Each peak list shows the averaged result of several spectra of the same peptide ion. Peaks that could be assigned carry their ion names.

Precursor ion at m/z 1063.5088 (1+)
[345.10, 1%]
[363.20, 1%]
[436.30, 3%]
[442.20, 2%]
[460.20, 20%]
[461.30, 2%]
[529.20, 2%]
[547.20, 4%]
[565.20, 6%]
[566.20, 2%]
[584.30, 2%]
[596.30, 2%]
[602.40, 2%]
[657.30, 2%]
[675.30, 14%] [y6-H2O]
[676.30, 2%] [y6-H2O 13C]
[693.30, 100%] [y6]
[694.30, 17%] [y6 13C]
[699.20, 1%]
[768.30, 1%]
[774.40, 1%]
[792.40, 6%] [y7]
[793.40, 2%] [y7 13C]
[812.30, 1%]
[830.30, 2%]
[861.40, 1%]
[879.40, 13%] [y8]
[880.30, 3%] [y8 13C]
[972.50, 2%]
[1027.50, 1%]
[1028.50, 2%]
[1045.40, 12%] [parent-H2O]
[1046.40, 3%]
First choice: ALSVPC[Carbamidomethyl]SDSK (prob. 99%)
Molecular formula: C43H74N12O17S
Explained intensity: 72%
Cleavages seen: 3 of 9
From protein: Chaperonin GroEL (groEL, P0A6F5)
Location: 133-142

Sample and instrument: The specimen is from Escherichia coli. Ions fragmented via CID. MS2 resolution: low (0.5 m/z tolerance).